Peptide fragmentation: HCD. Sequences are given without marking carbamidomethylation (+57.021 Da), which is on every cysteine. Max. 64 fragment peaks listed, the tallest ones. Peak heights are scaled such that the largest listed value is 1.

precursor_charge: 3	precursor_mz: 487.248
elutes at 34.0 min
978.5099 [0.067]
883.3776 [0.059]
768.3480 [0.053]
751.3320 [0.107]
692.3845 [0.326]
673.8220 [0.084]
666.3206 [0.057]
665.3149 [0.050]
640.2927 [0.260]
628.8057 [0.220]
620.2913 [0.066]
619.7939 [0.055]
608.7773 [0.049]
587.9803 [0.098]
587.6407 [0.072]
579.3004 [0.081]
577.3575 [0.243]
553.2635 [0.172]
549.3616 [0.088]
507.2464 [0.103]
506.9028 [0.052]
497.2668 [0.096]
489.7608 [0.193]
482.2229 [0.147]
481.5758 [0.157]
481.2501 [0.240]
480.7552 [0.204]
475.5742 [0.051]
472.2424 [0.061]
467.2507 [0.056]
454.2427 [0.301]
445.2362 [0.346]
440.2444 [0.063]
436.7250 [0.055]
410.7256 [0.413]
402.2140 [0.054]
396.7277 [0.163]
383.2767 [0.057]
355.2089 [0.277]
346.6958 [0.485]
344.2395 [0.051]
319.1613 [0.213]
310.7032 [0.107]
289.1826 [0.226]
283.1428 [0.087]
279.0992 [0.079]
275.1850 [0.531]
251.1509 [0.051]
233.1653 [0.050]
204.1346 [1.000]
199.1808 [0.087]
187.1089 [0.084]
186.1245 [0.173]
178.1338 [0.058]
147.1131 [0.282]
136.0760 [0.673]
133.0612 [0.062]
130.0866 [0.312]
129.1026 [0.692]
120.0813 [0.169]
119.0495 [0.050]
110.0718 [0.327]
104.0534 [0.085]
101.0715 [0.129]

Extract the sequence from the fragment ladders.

Taking the precursor at m/z 487.248 with its charge of 3+, we get a neutral mass of 1458.722 Da.

y fragments, read from the C-terminus, starting with one water and one proton (19.018):
y1 147.1131: +128.0953 = K
y2 204.1346: +57.0215 = G
y3 319.1613: +115.0267 = D
y4 482.2229: +163.0616 = Y
y5 553.2635: +71.0406 = A
y6 640.2927: +87.0292 = S
y7 768.3480: +128.0553 = Q
y8 883.3776: +115.0296 = D
MH+ - last y ion: 576.35 = an open gap

b series, N-terminal end first, starting from the mass of a proton (1.007):
b(n) 383.2767: +382.2694 = an open gap
b(n) 577.3575: +194.0808 = a gap (could be G + H, in either order)
b(n) 692.3845: +115.0270 = D
b(n) 978.5099: +286.1254 = an open gap

Putting the steps together: <gap 382.2694><gap 194.0808>DQSAYDGK. This is not a full sequence.

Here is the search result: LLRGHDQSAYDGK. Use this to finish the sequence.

LLR weighs 382.269, for the gap of 382.2694.
GH weighs 194.080, for the gap of 194.0808.
Peptide mass: 1458.722 Da (calculated).

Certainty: 99%
Annotation:
- 204.1346: y2
- 129.1026: y1-H2O
- 136.0760: imm Y
- 346.6958: b6(2+)
- 410.7256: b7(2+)
- 445.2362: b8-H2O(2+)
- 110.0718: imm H
- 692.3845: b6
- 130.0866: y1-NH3
- 454.2427: b8(2+)
- 147.1131: y1
- 640.2927: y6
- 577.3575: b5
- 289.1826: b5(2+)
- 628.8057: b11(2+)
- 319.1613: y3
- 480.7552: b9-H2O(2+)
- 489.7608: b9(2+)
- 186.1245: y2-H2O
- 553.2635: y5
- 481.5758: p-NH3(3+)
- 482.2229: y4
- 101.0715: imm Q
- 751.3320: y7-NH3
- 549.3616: a5
- 199.1808: a2
- 673.8220: y12(2+)
- 187.1089: y2-NH3
- 279.0992: int. YD
- 978.5099: b9
- 620.2913: b11-NH3(2+)
- 883.3776: y8
- 383.2767: b3
- 619.7939: b11-H2O(2+)
- 402.2140: b7-NH3(2+)
- 768.3480: y7
- 665.3149: y12-NH3(2+)
- 608.7773: y11-NH3(2+)